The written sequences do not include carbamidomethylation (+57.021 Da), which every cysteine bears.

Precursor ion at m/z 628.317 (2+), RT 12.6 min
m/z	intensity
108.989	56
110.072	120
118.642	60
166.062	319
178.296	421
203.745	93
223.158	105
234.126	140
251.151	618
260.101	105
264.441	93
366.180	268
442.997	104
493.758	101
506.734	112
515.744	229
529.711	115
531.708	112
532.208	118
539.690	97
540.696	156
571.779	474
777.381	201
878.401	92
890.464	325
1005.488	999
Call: IHDISEEERK, fairly high
Calculated mass: 1254.6204 Da
Protein: PR domain zinc finger protein 10 (PRDM10, Q9NQV6)
Peak identities: 110.07 (imm(H)), 223.16 (a(2)), 251.15 (b(2)), 366.18 (b(3)), 571.78 (y(9)++), 777.38 (y(6)), 890.46 (y(7)), 1005.49 (y(8))

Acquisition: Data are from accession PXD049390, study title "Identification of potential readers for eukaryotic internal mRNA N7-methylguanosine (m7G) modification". Source organism: Homo sapiens. Conditions of this sample: strain: HepG2; material: cell lysate; extract: biotinylated RNA probe streptavidin pull-down; fraction: gel band 02. Peptides were generated by digestion with trypsin. These spectra were measured on Orbitrap Fusion Lumos.